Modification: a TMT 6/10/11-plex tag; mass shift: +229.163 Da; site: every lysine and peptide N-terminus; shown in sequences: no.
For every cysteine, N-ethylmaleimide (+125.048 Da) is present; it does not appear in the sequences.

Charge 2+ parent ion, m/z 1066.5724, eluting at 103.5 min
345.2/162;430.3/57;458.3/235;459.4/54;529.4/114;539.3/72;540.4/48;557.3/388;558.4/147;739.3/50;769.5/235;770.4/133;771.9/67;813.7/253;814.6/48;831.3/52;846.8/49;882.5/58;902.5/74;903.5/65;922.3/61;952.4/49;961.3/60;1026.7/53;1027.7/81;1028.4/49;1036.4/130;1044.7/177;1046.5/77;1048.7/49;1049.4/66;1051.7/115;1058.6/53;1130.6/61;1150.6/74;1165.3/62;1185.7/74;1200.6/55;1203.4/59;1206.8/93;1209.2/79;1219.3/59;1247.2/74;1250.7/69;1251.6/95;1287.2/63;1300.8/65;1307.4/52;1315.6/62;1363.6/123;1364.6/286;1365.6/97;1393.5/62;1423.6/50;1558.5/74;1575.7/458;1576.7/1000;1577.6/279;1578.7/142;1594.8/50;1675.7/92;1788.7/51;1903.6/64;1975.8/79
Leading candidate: DLVPDLSNFYAQ(+0.98)YK (0.95)
Formula: C94[13C]8H152N18[15N]2O29 | Theoretical neutral mass: 2131.1243 Da | Mass error: +2.8 ppm | Protein match: Succinate dehydrogenase [ubiquinone] iron-sulfur subunit, mitochondrial (Sdhb, Q9CQA3) | Protein positions: 140-153 | Protein's organism: Mus musculus
Labelled peaks: 345.2 (b1), 430.3 (a2), 458.3 (b2), 459.4 (b2 isotope), 529.4 (a3), 557.3 (b3), 558.4 (b3 isotope), 739.3 (y4), 769.5 (b5), 770.4 (b5 isotope), 882.5 (b6), 902.5 (y5), 1049.4 (y6), 1250.7 (y8), 1363.6 (y9), 1575.7 (y11), 1576.7 (b12-NH3), 1577.6 (b12-NH3 isotope)

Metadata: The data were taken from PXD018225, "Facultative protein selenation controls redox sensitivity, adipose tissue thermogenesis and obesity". Source organism: Mus musculus. Digestion: trypsin. Acquisition: CID on LTQ Orbitrap Velos. Fragment tolerance: 0.5 m/z.